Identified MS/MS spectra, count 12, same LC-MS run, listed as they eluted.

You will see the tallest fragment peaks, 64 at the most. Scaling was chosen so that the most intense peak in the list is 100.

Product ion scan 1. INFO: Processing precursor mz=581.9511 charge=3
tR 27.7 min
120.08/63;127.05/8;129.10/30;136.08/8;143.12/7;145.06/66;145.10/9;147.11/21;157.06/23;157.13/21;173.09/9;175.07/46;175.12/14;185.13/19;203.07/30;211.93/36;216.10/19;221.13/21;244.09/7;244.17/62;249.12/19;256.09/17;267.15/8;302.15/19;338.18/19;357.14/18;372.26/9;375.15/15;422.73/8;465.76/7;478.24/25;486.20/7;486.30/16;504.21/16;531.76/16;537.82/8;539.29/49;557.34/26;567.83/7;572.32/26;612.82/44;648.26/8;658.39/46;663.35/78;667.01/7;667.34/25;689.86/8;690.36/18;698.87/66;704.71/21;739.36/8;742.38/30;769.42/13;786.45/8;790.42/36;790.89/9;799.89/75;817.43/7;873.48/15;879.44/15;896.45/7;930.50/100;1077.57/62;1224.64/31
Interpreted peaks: 120.08 imm F, 127.05 b2-18, 129.10 y1-18, 145.06 b2, 145.10 AT-28 internal, 147.11 y1, 173.09 AT internal, 175.07 SN(+0.98)-28 internal, 203.07 SN(+0.98) internal, 216.10 SQ internal, 221.13 TF-28 internal, 244.17 y2, 249.12 TF internal, 372.26 y3, 375.15 N(+0.98)SAT internal, 465.76 y9(2+), 486.30 y4, 539.29 y10(2+), 557.34 y5, 612.82 y11(2+), 648.26 b7-18, 658.39 y6, 663.35 y12(2+), 689.86 y13-18(2+), 690.36 y13-18(2+) isotope, 698.87 y13(2+), 742.38 y14(2+), 769.42 y7-17, 786.45 y7, 790.89 y15-18(2+), 799.89 y15(2+), 873.48 y8, 930.50 y9, 1077.57 y10, 1224.64 y11
Ranked matches:
#1 GSN(+0.98)SATFFGSQTANKPK with an M+1 precursor (0.90)

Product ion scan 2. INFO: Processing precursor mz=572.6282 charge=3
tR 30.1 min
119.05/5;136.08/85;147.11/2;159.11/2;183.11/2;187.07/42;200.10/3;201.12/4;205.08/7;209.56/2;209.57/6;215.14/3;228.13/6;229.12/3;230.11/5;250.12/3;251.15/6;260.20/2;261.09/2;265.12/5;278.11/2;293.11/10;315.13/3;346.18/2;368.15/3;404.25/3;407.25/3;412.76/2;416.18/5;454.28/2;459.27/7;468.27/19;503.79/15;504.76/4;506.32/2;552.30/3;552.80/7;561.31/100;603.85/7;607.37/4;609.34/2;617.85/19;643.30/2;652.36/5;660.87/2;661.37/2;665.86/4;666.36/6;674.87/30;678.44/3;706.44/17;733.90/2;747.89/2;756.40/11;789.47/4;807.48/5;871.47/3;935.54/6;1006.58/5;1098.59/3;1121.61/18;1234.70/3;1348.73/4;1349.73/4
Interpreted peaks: 136.08 imm Y, 183.11 VT-18 internal, 187.07 y2-18, 200.10 QA internal, 201.12 VT internal, 205.08 y2, 228.13 LN internal, 229.12 DL internal, 230.11 TQ internal, 250.12 NY-28 internal, 251.15 b2, 265.12 YE-28 internal, 278.11 NY internal, 293.11 YE internal, 315.13 QAD internal, 368.15 y3, 404.25 b7(2+), 407.25 b3, 416.18 TQAD internal, 459.27 b8-18(2+), 468.27 b8(2+), 503.79 b9(2+), 506.32 b4, 552.30 b10-18(2+), 552.80 b10-17(2+), 561.31 b10(2+), 607.37 b5, 609.34 b11-17(2+), 617.85 b11(2+), 665.86 b12-18(2+), 666.36 b12-17(2+), 674.87 b12(2+), 678.44 a6, 706.44 b6, 747.89 b13-17(2+), 756.40 b13(2+), 789.47 b7-18, 807.48 b7, 935.54 b8, 1006.58 b9, 1121.61 b10, 1234.70 b11, 1348.73 b12, 1349.73 b12 isotope
Ranked matches:
#1 LHRVTVTQADLNYEG (0.99)

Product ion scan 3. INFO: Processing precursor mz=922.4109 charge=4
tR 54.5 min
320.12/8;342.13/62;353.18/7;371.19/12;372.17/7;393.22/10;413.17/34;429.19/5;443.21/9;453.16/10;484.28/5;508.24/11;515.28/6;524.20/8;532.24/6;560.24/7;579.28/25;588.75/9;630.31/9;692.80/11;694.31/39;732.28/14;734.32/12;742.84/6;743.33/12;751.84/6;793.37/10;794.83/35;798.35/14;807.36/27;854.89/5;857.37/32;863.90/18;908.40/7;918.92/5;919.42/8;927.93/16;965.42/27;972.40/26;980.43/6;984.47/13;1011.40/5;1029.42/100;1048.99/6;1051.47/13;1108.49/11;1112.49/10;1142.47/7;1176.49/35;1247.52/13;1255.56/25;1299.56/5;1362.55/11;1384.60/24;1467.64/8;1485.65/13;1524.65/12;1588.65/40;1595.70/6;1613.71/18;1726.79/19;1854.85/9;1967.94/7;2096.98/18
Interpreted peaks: 320.12 FGD internal, 342.13 PED internal, 353.18 QLE-18 internal, 371.19 QLE internal, 372.17 b3, 393.22 y3, 413.17 PEDA internal, 429.19 y7(2+), 443.21 b4, 484.28 LQLE internal, 508.24 y4, 515.28 y5-64, 560.24 PEDAF internal, 579.28 y5, 588.75 y10(2+), 630.31 y6-64, 692.80 b13(2+), 694.31 y6, 734.32 b14-18(2+), 743.33 b14(2+), 793.37 y7-64, 794.83 y14(2+), 798.35 b15-18(2+), 807.36 b15(2+), 854.89 b16-18(2+), 857.37 y7, 863.90 b16(2+), 908.40 y8-64, 918.92 b17-18(2+), 919.42 b17-17(2+), 927.93 b17(2+), 965.42 y9-64, 972.40 y8, 980.43 b9, 984.47 b18(2+), 1011.40 y9-18, 1029.42 y9, 1048.99 b19(2+), 1051.47 b10, 1108.49 b11, 1112.49 y10-64, 1176.49 y10, 1247.52 y11, 1255.56 b12, 1362.55 y12, 1384.60 b13, 1467.64 b14-18, 1485.65 b14, 1524.65 y14-64, 1588.65 y14, 1595.70 b15-18, 1613.71 b15, 1726.79 b16, 1854.85 b17, 1967.94 b18, 2096.98 b19
Ranked matches:
#1 IEEALDGHDAGFETQLQLEPEDAFGDYDADM(+15.99)VK with an M+2 precursor (0.99)

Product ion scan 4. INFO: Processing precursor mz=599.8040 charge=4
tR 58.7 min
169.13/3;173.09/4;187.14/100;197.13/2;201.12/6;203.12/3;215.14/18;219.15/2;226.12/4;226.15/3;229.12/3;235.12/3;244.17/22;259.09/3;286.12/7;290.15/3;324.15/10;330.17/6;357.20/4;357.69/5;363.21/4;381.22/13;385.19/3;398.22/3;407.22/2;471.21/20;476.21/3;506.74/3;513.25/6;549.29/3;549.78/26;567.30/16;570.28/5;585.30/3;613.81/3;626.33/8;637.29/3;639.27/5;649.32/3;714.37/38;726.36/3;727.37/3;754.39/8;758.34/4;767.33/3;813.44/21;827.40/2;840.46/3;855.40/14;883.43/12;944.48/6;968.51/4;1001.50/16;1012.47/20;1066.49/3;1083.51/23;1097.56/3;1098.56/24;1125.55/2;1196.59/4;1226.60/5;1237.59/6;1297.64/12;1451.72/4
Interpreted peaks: 187.14 a2, 197.13 b2-18, 201.12 LD-28 internal, 215.14 b2, 226.12 APG internal, 226.15 y2-18, 229.12 LD internal, 235.12 HP internal, 244.17 y2, 259.09 EE internal, 286.12 PGM internal, 324.15 WH internal, 330.17 b3, 357.69 y5(2+), 363.21 y3-18, 381.22 y3, 385.19 PGMV internal, 398.22 LFH internal, 407.22 y6(2+), 471.21 FWH internal, 513.25 DLFH internal, 549.29 b9(2+), 549.78 y9(2+), 567.30 y4, 570.28 VFWH internal, 585.30 y10(2+), 613.81 b10(2+), 649.32 b11(2+), 714.37 y5, 726.36 b13(2+), 727.37 b6, 813.44 y6, 840.46 b7, 944.48 y7, 1001.50 y8, 1097.56 b9, 1098.56 y9, 1226.60 b10, 1297.64 b11, 1451.72 b13
Ranked matches:
#1 TLDLFHLQEEAPGMVFWHPK with an M+1 precursor (0.99)

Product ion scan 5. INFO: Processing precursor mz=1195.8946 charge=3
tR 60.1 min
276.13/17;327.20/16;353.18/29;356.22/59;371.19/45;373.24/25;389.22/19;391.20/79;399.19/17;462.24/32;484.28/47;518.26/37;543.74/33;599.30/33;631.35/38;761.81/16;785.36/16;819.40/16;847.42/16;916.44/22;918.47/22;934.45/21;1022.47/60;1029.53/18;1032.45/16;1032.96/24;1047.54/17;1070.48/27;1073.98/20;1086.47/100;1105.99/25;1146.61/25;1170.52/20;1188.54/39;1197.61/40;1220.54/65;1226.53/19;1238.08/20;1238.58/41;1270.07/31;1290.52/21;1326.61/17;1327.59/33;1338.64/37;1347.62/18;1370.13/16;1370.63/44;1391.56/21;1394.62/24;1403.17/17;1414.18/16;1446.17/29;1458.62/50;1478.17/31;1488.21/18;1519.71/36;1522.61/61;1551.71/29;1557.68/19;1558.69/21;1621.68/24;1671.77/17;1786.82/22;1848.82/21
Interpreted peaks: 276.13 QF internal, 327.20 y3-64, 353.18 ELQ-18 internal, 356.22 b3, 371.19 ELQ internal, 389.22 LQF internal, 391.20 y3, 462.24 y4, 484.28 b4, 518.26 ELQF internal, 599.30 y5, 631.35 b5, 761.81 y14(2+), 785.36 y7, 847.42 b7, 916.44 b8-18, 934.45 b8, 1029.53 b9-18, 1032.45 y20(2+), 1032.96 y20(2+) isotope, 1047.54 b9, 1070.48 y10, 1073.98 y21-64(2+), 1105.99 y21(2+), 1146.61 b10, 1188.54 y23-64(2+), 1220.54 y23(2+), 1226.53 y12-64, 1238.08 y24-64(2+), 1238.58 y24-64(2+) isotope, 1270.07 y24(2+), 1290.52 y12, 1326.61 y25(2+), 1370.13 y26(2+), 1370.63 y26(2+) isotope, 1391.56 y13, 1446.17 y28-64(2+), 1458.62 y14-64, 1478.17 y28(2+), 1519.71 y29-64(2+), 1522.61 y14, 1551.71 y29(2+), 1557.68 y15-64, 1558.69 y15-64 isotope, 1621.68 y15, 1848.82 y17
Ranked matches:
#1 IELQFSESLVTQFSGANLVMTGM(+31.99)PGMADHAPM(+15.99)K (0.85)

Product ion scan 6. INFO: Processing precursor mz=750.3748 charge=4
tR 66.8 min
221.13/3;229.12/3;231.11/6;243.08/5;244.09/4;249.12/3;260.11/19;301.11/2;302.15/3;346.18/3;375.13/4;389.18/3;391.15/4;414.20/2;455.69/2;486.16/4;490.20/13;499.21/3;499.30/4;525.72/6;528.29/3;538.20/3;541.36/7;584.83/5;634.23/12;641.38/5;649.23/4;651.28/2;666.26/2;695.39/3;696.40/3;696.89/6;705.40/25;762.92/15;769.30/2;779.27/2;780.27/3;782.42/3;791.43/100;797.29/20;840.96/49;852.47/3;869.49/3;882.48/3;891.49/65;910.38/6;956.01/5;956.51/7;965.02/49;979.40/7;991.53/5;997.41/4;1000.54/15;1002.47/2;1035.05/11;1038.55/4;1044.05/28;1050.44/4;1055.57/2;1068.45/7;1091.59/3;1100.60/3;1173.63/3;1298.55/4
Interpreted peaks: 221.13 FT-28 internal, 231.11 FT-18 internal, 243.08 b2-17, 244.09 DQ internal, 249.12 FT internal, 260.11 b2, 301.11 GDQ internal, 375.13 MGGE internal, 391.15 b3, 414.20 GDQL internal, 528.29 y9(2+), 541.36 y4, 584.83 y10(2+), 634.23 b6, 641.38 y11(2+), 696.40 y12-18(2+), 696.89 y12-17(2+), 705.40 y12(2+), 762.92 y13(2+), 769.30 a7, 780.27 b7-17, 782.42 y14-18(2+), 791.43 y14(2+), 797.29 b7, 840.96 y15(2+), 852.47 y8-17, 869.49 y8, 882.48 y16-18(2+), 891.49 y16(2+), 910.38 b8, 956.01 y17-18(2+), 956.51 y17-17(2+), 965.02 y17(2+), 979.40 b9-18, 991.53 y18-18(2+), 997.41 b9, 1000.54 y18(2+), 1035.05 y19-18(2+), 1038.55 y9-17, 1044.05 y19(2+), 1050.44 b10-18, 1055.57 y9, 1068.45 b10, 1091.59 y20-18(2+), 1100.60 y20(2+), 1298.55 b12-18
Ranked matches:
#1 MQMGGEYLSAFTVGDQLLWGAAEPLRR with an M+2 precursor (0.99)

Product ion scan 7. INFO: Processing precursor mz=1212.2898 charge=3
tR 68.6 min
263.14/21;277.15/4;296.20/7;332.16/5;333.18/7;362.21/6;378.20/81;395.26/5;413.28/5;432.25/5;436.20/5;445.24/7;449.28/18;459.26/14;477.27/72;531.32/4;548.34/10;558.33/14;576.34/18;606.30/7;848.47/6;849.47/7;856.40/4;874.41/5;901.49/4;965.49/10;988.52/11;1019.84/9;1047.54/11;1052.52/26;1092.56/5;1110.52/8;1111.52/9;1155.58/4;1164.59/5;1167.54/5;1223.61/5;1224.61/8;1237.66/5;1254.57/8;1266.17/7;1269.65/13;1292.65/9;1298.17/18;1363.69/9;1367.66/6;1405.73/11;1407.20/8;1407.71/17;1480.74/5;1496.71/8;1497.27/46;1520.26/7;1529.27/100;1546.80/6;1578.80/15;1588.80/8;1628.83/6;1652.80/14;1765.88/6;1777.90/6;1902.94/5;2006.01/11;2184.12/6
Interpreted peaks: 263.14 YV internal, 277.15 LY internal, 296.20 VVP internal, 332.16 PFS internal, 362.21 YVV internal, 378.20 b3, 436.20 y3, 449.28 a4, 459.26 b4-18, 477.27 b4, 548.34 a5, 558.33 b5-18, 576.34 b5, 606.30 y5, 901.49 y8-64, 965.49 y8, 988.52 y9-64, 1052.52 y9, 1092.56 y20(2+), 1155.58 y22-18(2+), 1164.59 y22(2+), 1167.54 y10, 1237.66 y24-64(2+), 1254.57 y11, 1266.17 y25-64(2+), 1269.65 y24(2+), 1298.17 y25(2+), 1363.69 y26(2+), 1367.66 y12, 1407.20 y27(2+), 1407.71 y27(2+) isotope, 1480.74 y28(2+), 1496.71 y13, 1497.27 y29-64(2+), 1520.26 y29-18(2+), 1529.27 y29(2+), 1546.80 b15, 1578.80 y30(2+), 1588.80 y15-64, 1652.80 y15, 1765.88 y16, 1902.94 y17, 2184.12 y20
Ranked matches:
#1 TLYVVPFSMGPLGSPIAHIGVELSDSPYVAVNM(+15.99)R with an M+2 precursor (0.99)

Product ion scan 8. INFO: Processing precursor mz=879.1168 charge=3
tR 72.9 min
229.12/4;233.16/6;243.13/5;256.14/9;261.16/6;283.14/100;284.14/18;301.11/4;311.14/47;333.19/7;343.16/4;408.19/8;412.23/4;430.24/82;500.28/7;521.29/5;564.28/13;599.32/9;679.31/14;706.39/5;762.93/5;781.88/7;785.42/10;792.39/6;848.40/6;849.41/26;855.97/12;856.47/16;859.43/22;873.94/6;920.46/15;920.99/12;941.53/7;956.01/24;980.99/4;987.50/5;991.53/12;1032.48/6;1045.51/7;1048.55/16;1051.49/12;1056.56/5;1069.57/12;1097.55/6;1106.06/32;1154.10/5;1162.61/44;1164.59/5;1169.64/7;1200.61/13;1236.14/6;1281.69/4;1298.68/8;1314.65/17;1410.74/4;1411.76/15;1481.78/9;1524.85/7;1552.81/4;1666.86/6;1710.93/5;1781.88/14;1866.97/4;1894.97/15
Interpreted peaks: 229.12 LD internal, 243.13 LE internal, 256.14 PW-28 internal, 283.14 a2, 284.14 PW internal, 301.11 DNA internal, 311.14 b2, 333.19 y2, 343.16 LDN internal, 412.23 y3-18, 430.24 y3, 706.39 y12(2+), 762.93 y13(2+), 855.97 y14(2+), 856.47 y14(2+) isotope, 941.53 y8, 956.01 y16(2+), 991.53 y17(2+), 1048.55 y18(2+), 1056.56 y9, 1097.55 y19-17(2+), 1106.06 y19(2+), 1154.10 y20-17(2+), 1162.61 y20(2+), 1169.64 y10, 1236.14 y21(2+), 1298.68 y11, 1411.76 y12, 1524.85 y13, 1710.93 y14
Ranked matches:
#1 YFLDNAAEWILELDRGQGIPWK with an M+1 precursor (0.99)

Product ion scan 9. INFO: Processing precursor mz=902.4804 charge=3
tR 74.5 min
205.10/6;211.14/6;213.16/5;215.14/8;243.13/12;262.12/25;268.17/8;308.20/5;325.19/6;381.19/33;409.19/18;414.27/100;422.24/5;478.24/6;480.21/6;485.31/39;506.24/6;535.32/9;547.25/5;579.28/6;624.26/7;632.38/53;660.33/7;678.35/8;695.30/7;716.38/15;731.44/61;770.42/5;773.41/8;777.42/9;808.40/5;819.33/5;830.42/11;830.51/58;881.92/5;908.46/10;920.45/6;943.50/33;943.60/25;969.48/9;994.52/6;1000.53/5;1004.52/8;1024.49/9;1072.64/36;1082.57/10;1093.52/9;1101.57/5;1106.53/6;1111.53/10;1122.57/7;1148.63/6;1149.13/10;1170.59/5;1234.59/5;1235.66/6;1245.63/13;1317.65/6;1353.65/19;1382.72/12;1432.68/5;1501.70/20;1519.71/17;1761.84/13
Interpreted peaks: 205.10 b2, 211.14 PL internal, 213.16 IV internal, 215.14 IE-28 internal, 243.13 IE internal, 262.12 b3, 268.17 PGI internal, 308.20 PPL internal, 325.19 PLN internal, 381.19 a4, 409.19 b4, 414.27 y4, 422.24 PPLN internal, 478.24 a5, 485.31 y5, 506.24 b5, 535.32 PPLNI internal, 632.38 y6, 716.38 b7, 731.44 y7, 830.42 b8, 830.51 y8, 943.50 b9, 943.60 y9, 1000.53 b10, 1072.64 y10, 1101.57 b11, 1148.63 y22(2+), 1149.13 y22(2+) isotope, 1317.65 b13, 1432.68 b14, 1501.70 b15-18, 1519.71 b15, 1761.84 b17
Ranked matches:
#1 FGGFPPLNIGTTDDSIEIVVFAPGIK with an M+1 precursor (0.99)

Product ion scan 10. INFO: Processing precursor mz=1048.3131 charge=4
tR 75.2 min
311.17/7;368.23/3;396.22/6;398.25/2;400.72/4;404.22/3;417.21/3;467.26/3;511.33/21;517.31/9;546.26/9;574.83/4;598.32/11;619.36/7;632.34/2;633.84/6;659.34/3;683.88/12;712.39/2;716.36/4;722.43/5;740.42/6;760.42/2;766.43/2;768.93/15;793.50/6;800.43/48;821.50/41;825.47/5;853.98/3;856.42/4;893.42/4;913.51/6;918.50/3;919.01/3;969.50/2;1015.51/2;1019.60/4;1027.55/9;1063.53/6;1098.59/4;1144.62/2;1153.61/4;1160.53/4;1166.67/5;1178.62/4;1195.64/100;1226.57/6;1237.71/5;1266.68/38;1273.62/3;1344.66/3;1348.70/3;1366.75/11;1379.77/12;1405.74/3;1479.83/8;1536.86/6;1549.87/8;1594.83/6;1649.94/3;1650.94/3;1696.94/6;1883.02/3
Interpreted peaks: 311.17 PNV internal, 396.22 ALPN internal, 398.25 b4, 400.72 y7(2+), 404.22 y3, 417.21 PTFA internal, 511.33 b5, 517.31 y4, 546.26 PTFAE internal, 574.83 b11-18(2+), 598.32 y11(2+), 619.36 b12(2+), 632.34 y5, 633.84 y12(2+), 659.34 PTFAEL internal, 683.88 b13(2+), 722.43 b7, 740.42 b14(2+), 760.42 b15-17(2+), 766.43 y15-18(2+), 768.93 b15(2+), 793.50 a8, 800.43 y7, 821.50 b8, 825.47 b16(2+), 853.98 b17(2+), 913.51 y8, 918.50 b18(2+), 919.01 b18(2+) isotope, 1019.60 b10, 1027.55 y9, 1098.59 y10, 1153.61 b23(2+), 1166.67 b11, 1178.62 y11-17, 1195.64 y11, 1237.71 b12, 1266.68 y12, 1348.70 b26(2+), 1366.75 b13, 1379.77 y13, 1479.83 b14, 1536.86 b15, 1549.87 y15, 1649.94 b16, 1650.94 b16 isotope, 1696.94 y16, 1883.02 y17
Ranked matches:
#1 RVAALPNVPTFAELGLGEVNDAAWFGLIAPANLPADIQTR with an M+2 precursor (0.99)

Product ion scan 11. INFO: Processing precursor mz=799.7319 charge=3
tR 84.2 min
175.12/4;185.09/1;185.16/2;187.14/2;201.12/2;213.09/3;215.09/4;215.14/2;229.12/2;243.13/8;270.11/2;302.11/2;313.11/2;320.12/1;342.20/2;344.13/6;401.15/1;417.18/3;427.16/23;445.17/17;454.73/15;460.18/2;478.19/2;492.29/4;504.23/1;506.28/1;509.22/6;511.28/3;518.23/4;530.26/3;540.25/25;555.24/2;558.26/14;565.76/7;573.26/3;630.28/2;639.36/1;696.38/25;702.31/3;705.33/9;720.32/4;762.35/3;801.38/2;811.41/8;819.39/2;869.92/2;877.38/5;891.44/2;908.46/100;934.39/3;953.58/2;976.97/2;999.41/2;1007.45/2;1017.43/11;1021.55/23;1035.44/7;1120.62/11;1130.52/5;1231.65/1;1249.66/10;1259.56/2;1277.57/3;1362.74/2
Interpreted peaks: 175.12 y1, 185.09 PD-28 internal, 187.14 TI-28 internal, 201.12 EV-28 internal, 213.09 PD internal, 215.09 b2, 215.14 TI internal, 229.12 EV internal, 243.13 LE internal, 270.11 PDG internal, 320.12 FGD internal, 342.20 LEV internal, 344.13 b3, 417.18 a4, 427.16 b4-18, 445.17 b4, 454.73 y8(2+), 492.29 y4, 511.28 y9(2+), 530.26 a5, 540.25 b5-18, 558.26 b5, 639.36 y5, 696.38 y6, 705.33 b6, 762.35 b7, 811.41 y7, 877.38 b8, 891.44 y8-17, 908.46 y8, 934.39 b9, 1007.45 a10, 1017.43 b10-18, 1021.55 y9, 1035.44 b10, 1120.62 y10, 1130.52 b11-18, 1231.65 y11-18, 1249.66 y11, 1259.56 b12-18, 1277.57 b12, 1362.74 y12
Ranked matches:
#1 (+26.02)-MGETIFGDGTLEVLPDGFGFLR (0.90)

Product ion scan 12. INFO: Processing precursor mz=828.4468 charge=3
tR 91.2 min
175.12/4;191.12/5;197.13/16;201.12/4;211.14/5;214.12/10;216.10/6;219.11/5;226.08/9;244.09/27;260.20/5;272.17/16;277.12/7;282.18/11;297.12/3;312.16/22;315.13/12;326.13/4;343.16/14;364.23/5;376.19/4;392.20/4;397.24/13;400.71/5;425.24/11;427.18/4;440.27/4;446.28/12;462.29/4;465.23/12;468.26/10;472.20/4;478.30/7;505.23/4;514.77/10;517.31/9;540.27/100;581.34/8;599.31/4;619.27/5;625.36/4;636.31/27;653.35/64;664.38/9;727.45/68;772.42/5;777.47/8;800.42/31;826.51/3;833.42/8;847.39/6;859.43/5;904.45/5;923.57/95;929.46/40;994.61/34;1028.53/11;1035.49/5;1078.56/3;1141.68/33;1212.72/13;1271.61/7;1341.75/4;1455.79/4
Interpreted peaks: 191.12 AF-28 internal, 197.13 b2, 211.14 PL internal, 214.12 VN internal, 216.10 NE-28 internal, 219.11 AF internal, 226.08 NE-18 internal, 244.09 NE internal, 260.20 y2, 277.12 FE internal, 282.18 PLA internal, 297.12 NEA-18 internal, 312.16 b3, 315.13 NEA internal, 343.16 EVN internal, 364.23 y6(2+), 376.19 DLF internal, 397.24 a4, 425.24 b4, 446.28 y3, 462.29 y8(2+), 468.26 PLAW internal, 472.20 EVNE internal, 478.30 PVPLA internal, 505.23 DLFE internal, 517.31 y4, 540.27 b5, 581.34 PLAWL internal, 625.36 a6, 653.35 b6, 664.38 PVPLAW internal, 727.45 y6, 772.42 a7, 800.42 b7, 826.51 y7, 923.57 y8, 929.46 b8, 994.61 y9, 1028.53 b9, 1141.68 y10, 1212.72 y11, 1271.61 b11, 1341.75 y12, 1455.79 y13
Ranked matches:
#1 (+26.02)-IGDIDLFEVNEAFAPVPLAWLK (0.90)

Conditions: Taxonomy: Cupriavidus necator H16. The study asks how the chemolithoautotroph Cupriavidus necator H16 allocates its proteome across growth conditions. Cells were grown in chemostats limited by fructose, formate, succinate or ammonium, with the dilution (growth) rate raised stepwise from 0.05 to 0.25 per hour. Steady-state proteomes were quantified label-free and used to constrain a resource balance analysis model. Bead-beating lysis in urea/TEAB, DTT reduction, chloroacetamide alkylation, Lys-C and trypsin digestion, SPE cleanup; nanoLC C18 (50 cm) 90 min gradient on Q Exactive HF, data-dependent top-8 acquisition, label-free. Cleavage enzyme: trypsin. Instrument: Q Exactive HF, HCD.